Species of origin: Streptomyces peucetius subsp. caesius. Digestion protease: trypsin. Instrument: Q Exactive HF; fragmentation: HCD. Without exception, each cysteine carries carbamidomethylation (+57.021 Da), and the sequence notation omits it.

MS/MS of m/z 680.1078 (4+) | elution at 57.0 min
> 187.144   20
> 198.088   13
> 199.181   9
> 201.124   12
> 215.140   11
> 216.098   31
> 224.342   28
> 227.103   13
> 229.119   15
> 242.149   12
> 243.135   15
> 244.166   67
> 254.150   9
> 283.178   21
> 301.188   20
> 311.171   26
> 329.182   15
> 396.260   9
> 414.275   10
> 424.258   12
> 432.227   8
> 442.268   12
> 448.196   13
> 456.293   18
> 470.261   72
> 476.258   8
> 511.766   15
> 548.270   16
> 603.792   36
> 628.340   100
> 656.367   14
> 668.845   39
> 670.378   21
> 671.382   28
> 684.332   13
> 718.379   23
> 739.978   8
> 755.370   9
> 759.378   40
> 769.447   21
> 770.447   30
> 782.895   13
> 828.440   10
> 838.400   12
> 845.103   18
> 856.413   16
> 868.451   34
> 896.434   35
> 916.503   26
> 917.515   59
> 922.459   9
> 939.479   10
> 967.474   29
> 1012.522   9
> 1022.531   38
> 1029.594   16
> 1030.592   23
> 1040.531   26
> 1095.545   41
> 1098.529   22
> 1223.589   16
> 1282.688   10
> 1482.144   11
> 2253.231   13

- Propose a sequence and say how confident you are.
  1. AISERVPDATLEVIQGAAHMPNLER (confidence 0.99)

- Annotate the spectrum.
  628.34 = y5, 470.26 = int EVIQ, 244.17 = a3, 1095.55 = y10, 759.38 = y6, 668.85 = y12++, 1022.53 = b10-H2O, 603.79 = y11-NH3++, 896.43 = y7, 868.45 = b8, 967.47 = y8, 1040.53 = b10, 718.38 = y13++, 187.14 = int TL-CO, 845.10 = y23+++, 548.27 = y10++, 1223.59 = y11, 243.14 = int LE, 511.77 = b10-H2O++, 229.12 = int EV, 656.37 = b6, 782.90 = y14++, 242.15 = int IQ, 201.12 = int IS, 215.14 = int TL, 939.48 = b9, 254.15 = b3-H2O, 922.46 = b9-NH3

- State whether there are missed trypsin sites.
  The missed-cleavage count is 1, with no cut after R5.